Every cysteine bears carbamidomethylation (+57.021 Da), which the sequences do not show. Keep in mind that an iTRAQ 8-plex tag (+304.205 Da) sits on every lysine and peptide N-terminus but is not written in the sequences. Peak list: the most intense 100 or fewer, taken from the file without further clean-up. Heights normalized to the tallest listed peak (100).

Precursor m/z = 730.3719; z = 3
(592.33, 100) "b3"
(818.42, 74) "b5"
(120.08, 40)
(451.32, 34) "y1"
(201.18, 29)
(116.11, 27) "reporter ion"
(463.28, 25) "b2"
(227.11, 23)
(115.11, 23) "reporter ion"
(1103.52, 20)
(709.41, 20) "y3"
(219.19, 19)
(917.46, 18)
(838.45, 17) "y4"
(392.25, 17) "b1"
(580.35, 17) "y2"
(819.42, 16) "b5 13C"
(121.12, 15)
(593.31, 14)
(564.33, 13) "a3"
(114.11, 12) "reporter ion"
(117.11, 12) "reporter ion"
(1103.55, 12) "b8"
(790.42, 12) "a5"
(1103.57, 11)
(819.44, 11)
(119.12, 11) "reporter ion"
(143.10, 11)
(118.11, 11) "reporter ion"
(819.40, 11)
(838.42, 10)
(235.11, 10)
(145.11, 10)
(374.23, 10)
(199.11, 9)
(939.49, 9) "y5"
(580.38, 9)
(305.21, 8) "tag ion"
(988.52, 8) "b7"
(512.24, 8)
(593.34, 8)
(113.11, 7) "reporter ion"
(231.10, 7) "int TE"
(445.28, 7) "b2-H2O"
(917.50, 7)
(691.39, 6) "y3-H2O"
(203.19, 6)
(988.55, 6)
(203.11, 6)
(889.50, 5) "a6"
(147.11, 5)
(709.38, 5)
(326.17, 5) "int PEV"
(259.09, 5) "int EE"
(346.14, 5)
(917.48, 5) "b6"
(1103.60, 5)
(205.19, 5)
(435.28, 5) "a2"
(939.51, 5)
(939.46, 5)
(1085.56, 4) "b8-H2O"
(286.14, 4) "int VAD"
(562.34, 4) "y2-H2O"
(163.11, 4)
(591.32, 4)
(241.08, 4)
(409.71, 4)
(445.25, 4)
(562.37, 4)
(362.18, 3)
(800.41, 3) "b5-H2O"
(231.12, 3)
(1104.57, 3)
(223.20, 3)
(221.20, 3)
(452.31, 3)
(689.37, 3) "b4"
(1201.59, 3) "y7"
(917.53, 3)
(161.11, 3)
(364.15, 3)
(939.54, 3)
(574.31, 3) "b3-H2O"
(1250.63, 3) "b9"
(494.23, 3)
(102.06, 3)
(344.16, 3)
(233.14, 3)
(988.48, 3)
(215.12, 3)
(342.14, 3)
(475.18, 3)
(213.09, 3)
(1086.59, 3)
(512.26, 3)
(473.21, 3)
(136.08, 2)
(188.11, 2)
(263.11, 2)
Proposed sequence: SAEPEVADFTEEEK, secure
Modifications: only the fixed ones; Formula: C81[13C]14H149N21[15N]2O35; Mass error: -2.7 ppm; Explained intensity: 55%; Backbone bonds with an ion: 13 of 13; Organism: Arachis hypogaea; Observed mass: 2188.094 Da; Residues whose order the peaks leave open: none

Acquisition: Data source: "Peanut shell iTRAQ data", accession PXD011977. The sample was prepared from Arachis hypogaea. Conditions of this sample: run type: fraction series; material: shell; extract: high-pH reversed-phase peptide fraction; itraq channels: mixed treatment conditions. The protein sample was treated with trypsin for digestion. Run on TripleTOF 5600.